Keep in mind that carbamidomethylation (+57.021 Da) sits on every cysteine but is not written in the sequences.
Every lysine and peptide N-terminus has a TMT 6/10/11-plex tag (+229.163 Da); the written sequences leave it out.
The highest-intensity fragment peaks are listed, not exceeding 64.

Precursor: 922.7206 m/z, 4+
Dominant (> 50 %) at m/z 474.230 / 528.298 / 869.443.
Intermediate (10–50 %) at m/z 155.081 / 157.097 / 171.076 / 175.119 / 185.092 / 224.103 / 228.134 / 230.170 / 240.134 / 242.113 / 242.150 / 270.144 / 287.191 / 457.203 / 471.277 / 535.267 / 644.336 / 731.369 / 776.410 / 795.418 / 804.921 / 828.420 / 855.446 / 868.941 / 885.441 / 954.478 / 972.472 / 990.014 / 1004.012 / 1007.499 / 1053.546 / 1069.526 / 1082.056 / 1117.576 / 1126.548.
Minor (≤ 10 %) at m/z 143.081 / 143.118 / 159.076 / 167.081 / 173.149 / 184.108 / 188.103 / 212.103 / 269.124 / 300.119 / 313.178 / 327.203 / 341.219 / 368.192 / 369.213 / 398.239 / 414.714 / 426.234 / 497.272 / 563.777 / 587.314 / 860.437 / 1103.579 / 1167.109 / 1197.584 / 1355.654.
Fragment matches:
175.12,y1
474.23,y4
587.31,y5
644.34,y6
731.37,y7
828.42,y8
414.71,y8++
885.44,y9
972.47,y10
1069.53,y11
535.27,y11++
1126.55,y12
563.78,y12++
1197.58,y13
1355.65,y15
287.19,b1
471.28,b3
528.30,b4
795.42,b7
776.41,b12++
804.92,b13++
869.44,b14++
954.48,b16++
1004.01,b17++
1053.55,b18++
1082.06,b19++
1117.58,b20++
1167.11,b21++
457.20,y4-NH3
860.44,b14-H2O++
143.08,internal P(ox)G-CO
155.08,internal GP
157.10,internal GV
159.08,internal GT
167.08,internal PS-H2O
171.08,internal P(ox)G
185.09,internal PS
224.10,internal PSG-H2O
228.13,internal VGA
242.11,internal PSG
270.14,internal P(ox)GV
300.12,internal GEP(ox)
327.20,internal VVGA
369.21,internal P(ox)GVV
426.23,internal P(ox)GVVG
497.27,internal P(ox)GVVGA
230.17,tag ion
Top hit: GPSGPP(ox)GP(ox)DGNKGEP(ox)GVVGAVGTAGPSGPSGLP(ox)GER 70%
Measured neutral mass: 3686.853 Da

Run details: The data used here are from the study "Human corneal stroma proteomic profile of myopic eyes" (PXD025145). Sample organism: Homo sapiens. Recorded for this sample: run type: fraction series; material: corneal stroma tissue (surgical lenticule); clinical group: myopia; tmt channels: low myopia (3 pools) and high myopia (3 pools); fraction: fraction 5. Proteins were proteolysed with trypsin. Data were collected with HCD fragmentation on Q Exactive.